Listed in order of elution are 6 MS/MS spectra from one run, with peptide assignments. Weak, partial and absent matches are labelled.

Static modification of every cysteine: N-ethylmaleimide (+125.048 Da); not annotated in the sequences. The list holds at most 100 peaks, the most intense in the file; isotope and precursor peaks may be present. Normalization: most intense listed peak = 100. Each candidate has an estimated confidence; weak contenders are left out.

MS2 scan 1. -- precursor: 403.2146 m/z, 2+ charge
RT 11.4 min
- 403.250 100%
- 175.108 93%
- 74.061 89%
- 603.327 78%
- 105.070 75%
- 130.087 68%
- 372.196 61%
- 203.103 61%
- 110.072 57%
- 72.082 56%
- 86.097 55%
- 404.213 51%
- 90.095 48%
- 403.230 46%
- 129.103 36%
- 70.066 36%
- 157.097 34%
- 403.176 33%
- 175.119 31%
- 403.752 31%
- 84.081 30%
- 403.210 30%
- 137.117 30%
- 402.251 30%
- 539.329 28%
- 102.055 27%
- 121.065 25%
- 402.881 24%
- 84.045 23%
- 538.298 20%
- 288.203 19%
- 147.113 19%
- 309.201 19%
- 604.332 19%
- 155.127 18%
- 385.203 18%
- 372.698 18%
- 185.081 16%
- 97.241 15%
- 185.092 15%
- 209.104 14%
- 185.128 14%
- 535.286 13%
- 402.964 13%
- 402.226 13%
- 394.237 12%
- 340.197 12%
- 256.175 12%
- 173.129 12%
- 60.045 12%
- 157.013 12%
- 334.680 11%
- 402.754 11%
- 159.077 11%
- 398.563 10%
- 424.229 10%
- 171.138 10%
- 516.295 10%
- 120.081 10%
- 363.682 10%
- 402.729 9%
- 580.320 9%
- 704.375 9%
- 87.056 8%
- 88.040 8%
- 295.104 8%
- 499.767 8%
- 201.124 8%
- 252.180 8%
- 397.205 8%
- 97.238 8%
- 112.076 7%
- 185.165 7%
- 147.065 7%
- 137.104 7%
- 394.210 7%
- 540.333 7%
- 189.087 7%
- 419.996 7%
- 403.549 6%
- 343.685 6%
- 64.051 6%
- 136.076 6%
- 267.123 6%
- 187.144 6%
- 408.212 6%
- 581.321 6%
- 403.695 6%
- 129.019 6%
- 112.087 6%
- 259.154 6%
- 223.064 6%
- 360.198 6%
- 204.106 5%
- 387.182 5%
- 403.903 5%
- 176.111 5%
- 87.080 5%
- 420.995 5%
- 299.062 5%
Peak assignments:
mz,ion
175.11,a2
74.06,a1
603.33,y5
203.10,b2
86.10,immonium L/I
137.12,y1-H2O
539.33,y5-CH4SO
604.33,y5 isotope
155.13,y1
385.20,y3-H2O
185.09,b2-H2O
256.18,y2
60.05,immonium S
516.30,y4
704.38,y6
394.21,precursor-H2O(2+)
540.33,y5-CH4SO isotope
343.69,y6-H2O(2+)
204.11,b2 isotope
176.11,a2 isotope
Candidate peptides:
1. TTSIM(+15.99)TK(+8.01) [very strong, 99%]
Elemental formula: C26[13C]6H60N6[15N]2O13S

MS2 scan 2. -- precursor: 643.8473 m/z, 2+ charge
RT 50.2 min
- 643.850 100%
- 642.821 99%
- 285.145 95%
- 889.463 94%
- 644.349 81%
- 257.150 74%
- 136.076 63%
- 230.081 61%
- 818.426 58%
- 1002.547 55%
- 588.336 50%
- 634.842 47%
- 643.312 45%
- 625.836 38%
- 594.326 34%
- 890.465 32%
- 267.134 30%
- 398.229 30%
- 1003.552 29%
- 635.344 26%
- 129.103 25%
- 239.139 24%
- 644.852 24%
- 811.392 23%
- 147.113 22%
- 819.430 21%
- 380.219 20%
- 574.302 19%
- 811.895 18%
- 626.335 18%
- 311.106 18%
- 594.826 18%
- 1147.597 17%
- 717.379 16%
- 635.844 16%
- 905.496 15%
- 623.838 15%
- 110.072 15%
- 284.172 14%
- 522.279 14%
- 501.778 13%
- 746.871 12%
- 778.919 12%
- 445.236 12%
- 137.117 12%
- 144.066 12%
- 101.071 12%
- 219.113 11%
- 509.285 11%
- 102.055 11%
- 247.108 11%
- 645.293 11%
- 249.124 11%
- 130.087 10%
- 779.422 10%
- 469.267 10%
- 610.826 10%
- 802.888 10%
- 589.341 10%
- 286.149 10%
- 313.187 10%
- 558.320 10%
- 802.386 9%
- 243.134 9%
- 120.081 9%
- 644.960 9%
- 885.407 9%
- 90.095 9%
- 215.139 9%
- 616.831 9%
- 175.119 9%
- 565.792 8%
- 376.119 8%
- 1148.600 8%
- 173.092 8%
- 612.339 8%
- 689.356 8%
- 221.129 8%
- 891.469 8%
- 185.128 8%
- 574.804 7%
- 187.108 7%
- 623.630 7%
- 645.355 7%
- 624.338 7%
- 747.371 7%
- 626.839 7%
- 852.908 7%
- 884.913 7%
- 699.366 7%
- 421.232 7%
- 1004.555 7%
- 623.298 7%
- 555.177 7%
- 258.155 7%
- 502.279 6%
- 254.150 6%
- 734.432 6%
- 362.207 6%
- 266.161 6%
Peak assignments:
mz,ion
643.85,precursor(2+)
285.15,b2
889.46,y8
644.35,precursor(2+) isotope
257.15,a2
818.43,y7
1002.55,y9
588.34,y5
634.84,precursor-H2O(2+)
890.47,y8 isotope
267.13,b2-H2O
398.23,b3
1003.55,y9 isotope
635.34,precursor-H2O(2+) isotope
129.10,y1-H2O
644.85,precursor(2+) 2nd isotope
147.11,y1
819.43,y7 isotope
380.22,b3-H2O
717.38,y6
635.84,precursor-H2O(2+) 2nd isotope
501.78,y9(2+)
445.24,y8(2+)
144.07,a1
102.06,immonium E
130.09,y1-NH3
469.27,b4
589.34,y5 isotope
286.15,b2 isotope
313.19,int. PSK
558.32,y10(2+)
173.09,int. AT
891.47,y8 2nd isotope
185.13,int. LA
645.36,precursor(2+) 3rd isotope
1004.56,y9 2nd isotope
258.16,a2 isotope
502.28,y9(2+) isotope
Candidate peptides:
1. (+42.01)-ELLATEPSKEK [weak, 40%]

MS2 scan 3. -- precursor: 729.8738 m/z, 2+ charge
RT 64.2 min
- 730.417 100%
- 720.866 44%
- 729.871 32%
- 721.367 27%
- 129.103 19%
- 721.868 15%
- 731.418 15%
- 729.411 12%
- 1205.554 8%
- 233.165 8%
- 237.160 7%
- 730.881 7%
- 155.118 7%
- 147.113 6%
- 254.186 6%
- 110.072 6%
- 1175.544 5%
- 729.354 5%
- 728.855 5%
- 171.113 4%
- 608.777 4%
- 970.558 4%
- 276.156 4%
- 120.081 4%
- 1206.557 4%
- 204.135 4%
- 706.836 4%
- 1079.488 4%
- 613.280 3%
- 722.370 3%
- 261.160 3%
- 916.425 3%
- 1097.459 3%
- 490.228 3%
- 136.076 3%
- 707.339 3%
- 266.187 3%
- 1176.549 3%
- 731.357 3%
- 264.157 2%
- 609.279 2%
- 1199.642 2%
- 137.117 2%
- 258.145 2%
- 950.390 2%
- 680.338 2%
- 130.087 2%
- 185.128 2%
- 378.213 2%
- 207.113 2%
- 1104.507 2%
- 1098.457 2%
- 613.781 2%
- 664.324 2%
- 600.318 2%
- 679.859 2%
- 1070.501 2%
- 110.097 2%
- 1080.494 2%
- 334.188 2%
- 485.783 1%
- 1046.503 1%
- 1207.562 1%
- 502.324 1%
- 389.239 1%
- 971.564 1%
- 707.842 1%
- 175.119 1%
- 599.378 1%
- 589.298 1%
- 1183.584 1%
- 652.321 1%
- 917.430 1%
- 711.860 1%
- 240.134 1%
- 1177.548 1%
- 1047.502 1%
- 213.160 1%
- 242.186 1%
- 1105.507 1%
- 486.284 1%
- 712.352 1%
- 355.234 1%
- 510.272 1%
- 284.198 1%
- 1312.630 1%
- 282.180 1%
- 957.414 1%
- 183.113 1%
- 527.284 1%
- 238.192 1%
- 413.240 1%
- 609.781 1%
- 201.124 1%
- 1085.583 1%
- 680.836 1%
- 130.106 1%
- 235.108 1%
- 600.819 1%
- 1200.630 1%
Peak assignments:
mz,ion
720.87,precursor-H2O(2+)
729.87,precursor(2+)
721.37,precursor-H2O(2+) isotope
129.10,y1-H2O
721.87,precursor-H2O(2+) 2nd isotope
1205.55,y11
237.16,b2-NH3
147.11,y1
254.19,b2
276.16,y2
1206.56,y11 isotope
722.37,precursor-H2O(2+) 3rd isotope
258.15,y2-H2O
130.09,y1-NH3
1104.51,y10
1070.50,b10
1207.56,y11 2nd isotope
502.32,y4
389.24,y3
1183.58,b11
1105.51,y10 isotope
355.23,b3
1312.63,b12
957.41,b9
527.28,b5
130.11,y1-H2O isotope
Candidate peptides:
1. (+26.02)-VKTGDEADDLLEK [strong, 85%]

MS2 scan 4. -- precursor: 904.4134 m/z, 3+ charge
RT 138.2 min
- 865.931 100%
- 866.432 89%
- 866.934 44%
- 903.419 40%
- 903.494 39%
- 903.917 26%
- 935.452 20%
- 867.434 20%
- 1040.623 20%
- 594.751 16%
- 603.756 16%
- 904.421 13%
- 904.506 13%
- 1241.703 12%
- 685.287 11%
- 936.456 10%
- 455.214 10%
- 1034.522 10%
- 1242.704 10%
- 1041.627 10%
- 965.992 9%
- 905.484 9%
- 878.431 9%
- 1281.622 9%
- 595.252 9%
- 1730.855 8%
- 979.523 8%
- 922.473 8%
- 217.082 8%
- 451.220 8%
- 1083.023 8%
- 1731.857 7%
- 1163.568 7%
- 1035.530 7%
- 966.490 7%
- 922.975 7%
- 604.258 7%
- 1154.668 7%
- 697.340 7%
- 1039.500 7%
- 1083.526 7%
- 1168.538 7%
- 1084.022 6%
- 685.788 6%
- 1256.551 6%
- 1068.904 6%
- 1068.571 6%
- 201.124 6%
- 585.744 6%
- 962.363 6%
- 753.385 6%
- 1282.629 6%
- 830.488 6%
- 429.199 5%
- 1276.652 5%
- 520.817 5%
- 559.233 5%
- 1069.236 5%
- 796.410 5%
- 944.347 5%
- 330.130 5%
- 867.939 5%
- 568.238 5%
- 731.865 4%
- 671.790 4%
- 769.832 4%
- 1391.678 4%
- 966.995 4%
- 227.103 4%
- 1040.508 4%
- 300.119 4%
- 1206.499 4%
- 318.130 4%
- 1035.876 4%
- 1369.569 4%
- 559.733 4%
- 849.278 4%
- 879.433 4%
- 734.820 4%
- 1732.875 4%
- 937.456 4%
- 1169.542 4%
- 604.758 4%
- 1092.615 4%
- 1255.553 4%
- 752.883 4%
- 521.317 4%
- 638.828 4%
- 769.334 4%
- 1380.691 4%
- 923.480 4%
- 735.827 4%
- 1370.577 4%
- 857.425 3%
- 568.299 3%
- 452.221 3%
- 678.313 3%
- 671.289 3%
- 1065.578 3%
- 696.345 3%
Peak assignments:
mz,ion
865.93,y15(2+)
866.43,y15(2+) isotope
866.93,y15(2+) 2nd isotope
935.45,y8
867.43,y15(2+) 3rd isotope
936.46,y8 isotope
455.21,int. PELD
1034.52,y9
965.99,y17(2+)
878.43,y7
1730.86,y15
922.47,y16(2+)
217.08,b2
1083.02,y19(2+)
1731.86,y15 isotope
1163.57,y10
1035.53,y9 isotope
966.49,y17(2+) isotope
922.98,y16(2+) isotope
697.34,int. PELDLE
1039.50,y18(2+)
1083.53,y19(2+) isotope
1084.02,y19(2+) 2nd isotope
1256.55,b11-CH4SO isotope
201.12,int. SI
962.36,b8-H2O
753.39,y13(2+) isotope
1276.65,y11
1391.68,y12
967.00,y17(2+) 2nd isotope
227.10,int. PE
300.12,b3-H2O
318.13,b3
849.28,b7-H2O
879.43,y7 isotope
1732.88,y15 2nd isotope
937.46,y8 2nd isotope
1255.55,b11-CH4SO
752.88,y13(2+)
638.83,y11(2+)
923.48,y16(2+) 2nd isotope
1370.58,b12-CH4SO
857.43,y15-NH3(2+)
568.30,int. PELDL
696.35,y12(2+)
Candidate peptides:
1. SETCSM(+15.99)SIPELDLEVGPHALCGR isolated at M+1 [very strong, 99%]
Elemental formula: C113H180N30O41S3

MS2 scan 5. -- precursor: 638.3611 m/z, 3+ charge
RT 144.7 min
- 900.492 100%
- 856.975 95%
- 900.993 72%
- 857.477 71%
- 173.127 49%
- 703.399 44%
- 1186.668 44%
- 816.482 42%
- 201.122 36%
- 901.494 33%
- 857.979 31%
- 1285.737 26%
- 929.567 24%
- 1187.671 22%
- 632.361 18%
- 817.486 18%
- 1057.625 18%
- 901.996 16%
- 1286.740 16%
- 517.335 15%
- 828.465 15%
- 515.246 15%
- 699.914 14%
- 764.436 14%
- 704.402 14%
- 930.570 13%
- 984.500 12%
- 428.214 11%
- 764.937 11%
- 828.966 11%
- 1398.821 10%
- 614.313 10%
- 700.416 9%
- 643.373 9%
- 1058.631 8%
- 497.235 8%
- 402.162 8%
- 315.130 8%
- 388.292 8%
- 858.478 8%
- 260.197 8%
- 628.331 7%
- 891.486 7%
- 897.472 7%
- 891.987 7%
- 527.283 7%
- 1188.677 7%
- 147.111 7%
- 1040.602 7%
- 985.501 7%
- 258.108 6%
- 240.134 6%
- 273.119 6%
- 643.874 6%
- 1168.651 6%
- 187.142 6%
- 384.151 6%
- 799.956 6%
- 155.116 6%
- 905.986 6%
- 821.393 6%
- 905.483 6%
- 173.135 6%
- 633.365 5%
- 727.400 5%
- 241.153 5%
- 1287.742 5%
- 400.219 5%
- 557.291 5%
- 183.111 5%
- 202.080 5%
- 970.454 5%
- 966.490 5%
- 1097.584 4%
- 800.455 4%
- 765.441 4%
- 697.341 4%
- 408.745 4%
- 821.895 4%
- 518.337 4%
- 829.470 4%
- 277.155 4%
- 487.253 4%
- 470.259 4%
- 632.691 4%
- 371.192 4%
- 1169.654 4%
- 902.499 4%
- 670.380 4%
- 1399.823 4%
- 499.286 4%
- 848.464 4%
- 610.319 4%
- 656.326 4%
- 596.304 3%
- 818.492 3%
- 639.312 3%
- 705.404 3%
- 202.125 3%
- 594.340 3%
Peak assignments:
mz,ion
900.49,y17(2+)
856.98,y16(2+)
900.99,y17(2+) isotope
857.48,y16(2+) isotope
173.13,a2
703.40,y6
1186.67,y10
816.48,y7
201.12,b2
901.49,y17(2+) 2nd isotope
857.98,y16(2+) 2nd isotope
1285.74,y11
929.57,y8
1187.67,y10 isotope
632.36,y5
817.49,y7 isotope
1057.63,y9
902.00,y17(2+) 3rd isotope
1286.74,y11 isotope
517.34,y4
828.47,y15(2+)
515.25,b6
699.91,y12(2+)
764.44,y13(2+)
704.40,y6 isotope
930.57,y8 isotope
984.50,b10
764.94,y13(2+) isotope
828.97,y15(2+) isotope
1398.82,y12
700.42,y12(2+) isotope
643.37,y11(2+)
1058.63,y9 isotope
497.24,b6-H2O
315.13,int. GGAE
388.29,y3
858.48,y16(2+) 3rd isotope
260.20,y2
628.33,b7
891.49,y17-H2O(2+)
891.99,y17-H2O(2+) isotope
1188.68,y10 2nd isotope
147.11,y1
1040.60,y9-NH3
985.50,b10 isotope
258.11,int. EQ
240.13,b3-H2O
273.12,int. SGGA
643.87,y11(2+) isotope
1168.65,y10-H2O
799.96,y14(2+)
633.37,y5 isotope
727.40,b8
1287.74,y11 2nd isotope
183.11,b2-H2O
202.08,int. SGG
966.49,b10-H2O
1097.58,b11
800.46,y14(2+) isotope
765.44,y13(2+) 2nd isotope
408.75,y7(2+)
518.34,y4 isotope
829.47,y15(2+) 2nd isotope
487.25,a6
470.26,int. LVEQ
371.19,int. EQL
1169.65,y10-H2O isotope
1399.82,y12 isotope
848.46,y16-NH3(2+)
610.32,b7-H2O
818.49,y7 2nd isotope
705.40,y6 2nd isotope
202.13,b2 isotope
Candidate peptides:
1. LSGGAELVEQLLAN(+0.98)EKLK [very strong, 99%]
Elemental formula: C84H145N21O29

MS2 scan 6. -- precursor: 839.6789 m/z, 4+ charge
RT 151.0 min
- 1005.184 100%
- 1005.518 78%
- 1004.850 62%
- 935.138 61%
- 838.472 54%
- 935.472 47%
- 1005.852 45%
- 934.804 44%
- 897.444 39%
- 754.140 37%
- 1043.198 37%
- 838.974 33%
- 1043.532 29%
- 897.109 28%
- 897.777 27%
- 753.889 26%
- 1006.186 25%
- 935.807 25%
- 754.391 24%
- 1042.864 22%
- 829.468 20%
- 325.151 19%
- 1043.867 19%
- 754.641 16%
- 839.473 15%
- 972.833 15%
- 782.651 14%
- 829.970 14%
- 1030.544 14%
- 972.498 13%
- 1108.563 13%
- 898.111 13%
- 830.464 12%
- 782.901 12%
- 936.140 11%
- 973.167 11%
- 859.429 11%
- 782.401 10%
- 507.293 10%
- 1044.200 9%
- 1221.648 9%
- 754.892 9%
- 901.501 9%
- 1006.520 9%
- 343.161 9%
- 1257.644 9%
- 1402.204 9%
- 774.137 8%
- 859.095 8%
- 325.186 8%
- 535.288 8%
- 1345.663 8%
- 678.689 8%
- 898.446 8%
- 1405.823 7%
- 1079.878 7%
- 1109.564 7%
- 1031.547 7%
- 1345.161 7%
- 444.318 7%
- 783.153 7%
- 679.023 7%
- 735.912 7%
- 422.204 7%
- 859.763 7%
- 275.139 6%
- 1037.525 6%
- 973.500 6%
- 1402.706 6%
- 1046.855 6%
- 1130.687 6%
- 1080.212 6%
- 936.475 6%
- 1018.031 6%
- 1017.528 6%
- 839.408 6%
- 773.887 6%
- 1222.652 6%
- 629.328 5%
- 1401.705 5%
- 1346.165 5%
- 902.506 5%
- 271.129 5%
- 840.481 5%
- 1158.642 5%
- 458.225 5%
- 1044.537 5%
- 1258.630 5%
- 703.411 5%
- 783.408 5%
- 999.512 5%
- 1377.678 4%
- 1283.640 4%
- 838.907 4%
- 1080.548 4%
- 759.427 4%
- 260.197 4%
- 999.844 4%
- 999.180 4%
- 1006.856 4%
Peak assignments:
mz,ion
1005.18,y26(3+) isotope
1005.52,y26(3+) 2nd isotope
1004.85,y26(3+)
935.14,y24(3+) isotope
935.47,y24(3+) 2nd isotope
1005.85,y26(3+) 3rd isotope
934.80,y24(3+)
897.44,y23(3+) isotope
754.14,y26(4+) isotope
1043.20,y27(3+) isotope
1043.53,y27(3+) 2nd isotope
897.11,y23(3+)
897.78,y23(3+) 2nd isotope
753.89,y26(4+)
935.81,y24(3+) 3rd isotope
754.39,y26(4+) 2nd isotope
1042.86,y27(3+)
325.15,b3-H2O
1043.87,y27(3+) 3rd isotope
754.64,y26(4+) 3rd isotope
972.83,y25(3+) isotope
782.65,y27(4+) isotope
1030.54,y10
972.50,y25(3+)
898.11,y23(3+) 3rd isotope
782.90,y27(4+) 2nd isotope
973.17,y25(3+) 2nd isotope
859.43,y22(3+) isotope
782.40,y27(4+)
901.50,y9
343.16,b3
1402.20,y24(2+) isotope
859.10,y22(3+)
325.19,int. NPI
535.29,b5-H2O
1345.66,y23(2+) isotope
678.69,y18(3+)
1031.55,y10 isotope
1345.16,y23(2+)
444.32,y4
783.15,y27(4+) 3rd isotope
679.02,y18(3+) isotope
735.91,y14(2+)
422.20,b4-H2O
859.76,y22(3+) 2nd isotope
973.50,y25(3+) 3rd isotope
1402.71,y24(2+) 2nd isotope
1018.03,y18(2+) isotope
1017.53,y18(2+)
1401.71,y24(2+)
1346.17,y23(2+) 2nd isotope
902.51,y9 isotope
1158.64,y11
759.43,y7
260.20,y2
Candidate peptides:
1. EVNPILNCVVDERYDQALKEAAEADALIK isolated at M+1 [very strong, 98%]
Elemental formula: C146H236N38O50S

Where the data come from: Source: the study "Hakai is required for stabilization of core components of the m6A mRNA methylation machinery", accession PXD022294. Sampled organism(s): Drosophila melanogaster. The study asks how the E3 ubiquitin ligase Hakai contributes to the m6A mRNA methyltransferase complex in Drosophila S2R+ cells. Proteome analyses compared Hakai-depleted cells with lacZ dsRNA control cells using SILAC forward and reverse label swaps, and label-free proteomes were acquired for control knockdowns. Sample details: strain: S2R+; material: cells; silac mix: Hakai knockdown (heavy) vs lacZ control knockdown (light), forward. Protein cleavage by trypsin. Fragment spectra were generated by HCD and measured on Q Exactive Plus.